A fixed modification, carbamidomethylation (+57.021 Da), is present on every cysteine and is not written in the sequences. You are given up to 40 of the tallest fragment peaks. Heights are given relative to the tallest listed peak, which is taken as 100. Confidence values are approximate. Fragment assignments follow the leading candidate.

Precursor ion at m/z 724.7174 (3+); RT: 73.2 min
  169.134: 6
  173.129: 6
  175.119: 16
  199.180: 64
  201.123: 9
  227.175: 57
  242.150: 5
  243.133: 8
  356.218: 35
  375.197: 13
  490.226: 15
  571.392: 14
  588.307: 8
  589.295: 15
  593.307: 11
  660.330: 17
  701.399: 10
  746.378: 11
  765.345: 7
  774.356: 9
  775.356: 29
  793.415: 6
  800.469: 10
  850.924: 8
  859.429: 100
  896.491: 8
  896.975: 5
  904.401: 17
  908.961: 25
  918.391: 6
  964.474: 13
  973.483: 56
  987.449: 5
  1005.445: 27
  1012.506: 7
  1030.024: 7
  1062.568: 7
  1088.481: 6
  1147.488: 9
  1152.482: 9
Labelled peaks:
y15++ 859.429
a2 199.180
b2 227.175
y17++ 973.483
b3 356.218
y16++ 908.961
y1 175.119
y10++ 589.295
y5 571.392
y17-H2O++ 964.474
y13++ 746.378
y7 800.469
internal-LE 243.133
y18++ 1030.024
Candidate sequences:
1. LLEVPEGRTN[Deamidated]FDNDIALVR (very likely, 90%)
Calculated monoisotopic mass: 2171.1222 Da; Matched intensity: 62%; Protein match: Complement C1s subcomponent (C1S, P09871); Residues: 516-534; Protein's organism: Homo sapiens; Observed mass: 2171.130 Da

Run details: Organism: Homo sapiens. The digest was prepared with trypsin. These spectra were measured on Q Exactive HF.